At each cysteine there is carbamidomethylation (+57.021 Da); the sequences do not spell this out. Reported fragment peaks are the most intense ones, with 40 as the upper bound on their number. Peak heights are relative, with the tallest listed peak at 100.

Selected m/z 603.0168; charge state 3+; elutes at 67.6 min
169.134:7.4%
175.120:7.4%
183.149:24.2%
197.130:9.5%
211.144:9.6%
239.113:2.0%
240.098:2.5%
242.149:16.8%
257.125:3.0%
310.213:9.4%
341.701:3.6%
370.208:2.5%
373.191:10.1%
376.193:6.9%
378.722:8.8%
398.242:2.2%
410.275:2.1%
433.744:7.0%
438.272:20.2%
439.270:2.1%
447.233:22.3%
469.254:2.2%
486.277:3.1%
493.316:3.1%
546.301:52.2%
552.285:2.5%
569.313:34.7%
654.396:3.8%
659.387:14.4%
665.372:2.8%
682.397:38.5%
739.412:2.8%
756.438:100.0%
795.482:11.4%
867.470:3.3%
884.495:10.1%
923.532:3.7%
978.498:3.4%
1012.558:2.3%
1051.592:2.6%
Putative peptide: PVLQMILQQPIVASNR
Assignment confidence: confident
Next best: none found
Modified residues: none
Formula: C80H139N23O22S
Calculated mass: 1806.0186 Da
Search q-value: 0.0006
Protein match: Small ribosomal subunit protein uS9 (rpsI, Q57DW2)
Precursor neutral mass: 1806.029 Da
Assigned peaks: y7 = 756.438; y5 = 546.301; b6 = 682.397; b5 = 569.313; int. PI-CO = 183.149; y4 = 447.233; b4 = 438.272; int. LQ = 242.149; y6 = 659.387; b7 = 795.482; y8 = 884.495; int. LQM = 373.191; int. PI = 211.144; b2 = 197.130; b3 = 310.213; y7++ = 378.722; a2 = 169.134; y1 = 175.120; y8-H2O++ = 433.744; y3 = 376.193; b8 = 923.532; y8-NH3 = 867.470; int. LQMI = 486.277; int. QQ = 257.125; y7-NH3 = 739.412; b6-NH3 = 665.372; b9 = 1051.592; y7-NH3++ = 370.208; b5-NH3 = 552.285; y9 = 1012.558; a4 = 410.275

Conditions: Organism of origin: Brucella abortus. Cells were washed, sonicated in lysis buffer, then proteins were reduced, alkylated and trypsin-digested in solution. Nano-LC C18, 195 min gradient, Q Exactive HF, data-dependent top-15 HCD, label-free quantification with Proteome Discoverer/SEQUEST. Conditions of this sample: strain: 104-M; material: cells. The peptides result from digestion with trypsin.